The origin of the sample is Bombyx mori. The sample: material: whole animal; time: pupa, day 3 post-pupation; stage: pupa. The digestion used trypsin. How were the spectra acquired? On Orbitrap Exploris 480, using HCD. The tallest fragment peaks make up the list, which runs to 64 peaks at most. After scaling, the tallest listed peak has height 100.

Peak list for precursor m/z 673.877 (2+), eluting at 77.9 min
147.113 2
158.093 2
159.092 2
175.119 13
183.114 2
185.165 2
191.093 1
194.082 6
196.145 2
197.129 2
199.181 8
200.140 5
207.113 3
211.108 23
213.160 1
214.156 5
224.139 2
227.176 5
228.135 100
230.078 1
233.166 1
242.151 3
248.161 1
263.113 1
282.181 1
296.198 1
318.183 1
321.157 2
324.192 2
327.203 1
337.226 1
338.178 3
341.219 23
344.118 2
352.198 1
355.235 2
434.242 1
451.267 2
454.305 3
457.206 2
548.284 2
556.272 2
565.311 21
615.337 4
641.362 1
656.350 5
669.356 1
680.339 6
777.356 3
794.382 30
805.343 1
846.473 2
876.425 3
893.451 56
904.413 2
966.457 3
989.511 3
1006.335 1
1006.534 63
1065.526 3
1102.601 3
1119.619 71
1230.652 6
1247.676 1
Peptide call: VQIIVNDNLYR [0.99]
PTMs: none
Molecular formula: C60H99N17O18
Species: Bombyx mori
Precursor neutral mass: 1345.739 Da
Order not shown by the fragments: L9-Y10
Fragment annotation: 228.14: b2 | 1119.62: y9 | 1006.53: y8 | 893.45: y7 | 794.38: y6 | 341.22: b3 | 211.11: b2-NH3 | 565.31: y4 | 175.12: y1 | 199.18: int(II-CO) | 680.34: y5 | 1230.65: y10-NH3 | 214.16: int(QI-CO) | 200.14: a2 | 227.18: int(II) | 615.34: y10-H2O^2 | 242.15: int(QI) | 876.43: y7-NH3 | 777.36: y6-NH3 | 989.51: y8-NH3 | 454.31: b4 | 1102.60: y9-NH3 | 185.17: int(IV-CO) | 321.16: y2-NH3 | 457.21: int(NDNL) | 548.28: y4-NH3 | 451.27: y3 | 355.24: int(QII) | 158.09: y1-NH3 | 324.19: b3-NH3 | 434.24: y3-NH3 | 213.16: int(IV) | 327.20: int(IVN) | 1247.68: y10 | 230.08: int(ND)